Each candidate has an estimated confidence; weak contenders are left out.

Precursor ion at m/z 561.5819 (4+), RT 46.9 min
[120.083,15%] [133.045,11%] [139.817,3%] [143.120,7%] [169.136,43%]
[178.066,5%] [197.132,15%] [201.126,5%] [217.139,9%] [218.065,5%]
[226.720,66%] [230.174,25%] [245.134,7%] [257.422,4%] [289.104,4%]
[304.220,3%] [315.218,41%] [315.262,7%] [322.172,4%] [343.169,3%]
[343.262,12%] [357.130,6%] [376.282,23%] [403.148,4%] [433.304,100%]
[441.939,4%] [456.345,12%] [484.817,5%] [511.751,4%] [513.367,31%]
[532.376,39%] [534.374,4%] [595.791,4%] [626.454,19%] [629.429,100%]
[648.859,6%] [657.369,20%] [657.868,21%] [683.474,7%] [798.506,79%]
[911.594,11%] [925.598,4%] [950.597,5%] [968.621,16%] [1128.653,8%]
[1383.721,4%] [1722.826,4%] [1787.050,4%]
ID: (+229.16)-ILGLGDLGC(+57.02)QGMGIPVGK(+229.16) 99%
Mods: a TMT 6/10/11-plex tag on the N-terminus, carbamidomethylation on C9 and a TMT 6/10/11-plex tag on K18; Formula: C93[13C]8H173N23[15N]2O27S2; Calculated mass: 2242.2583 Da; Precursor error: +17.9 ppm; Share of listed intensity explained: 74%; Bonds covered: 13 of 17; Precursor neutral mass: 2242.298 Da; Stretches of unproven order: Q10-I14
Ion assignments: {"imm(C(cam))": 133.05, "int PV-CO": 169.14, "int PV": 197.13, "int GC(+57.02)": 218.07, "tag ion": 230.17, "int C(+57.02)Q": 289.10, "y4^2+": 315.22, "a1": 315.26, "int GLGD": 343.17, "b1": 343.26, "y1": 376.28, "int GC(+57.02)QG": 403.15, "y2": 433.30, "b2": 456.35, "b3": 513.37, "y3": 532.38, "b4": 626.45, "y4": 629.43, "b5": 683.47, "b6": 798.51, "b7": 911.59, "b8-H2O": 950.60, "b8": 968.62, "b9": 1128.65}

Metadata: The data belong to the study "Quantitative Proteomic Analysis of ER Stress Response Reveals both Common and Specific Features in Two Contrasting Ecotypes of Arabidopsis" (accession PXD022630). Source organism: Arabidopsis thaliana. The study compares the proteome response to endoplasmic reticulum stress, induced by tunicamycin, in seedlings of two Arabidopsis ecotypes (Col and Ler) differing in stress sensitivity, with a bzip28 bzip60 double mutant in the Col background as a further control. Untreated and treated seedlings were analysed in three biological replicates using TMT isobaric labelling, so each run holds a mix of conditions. The digestion used trypsin. Instrument: Q Exactive; fragmentation: HCD.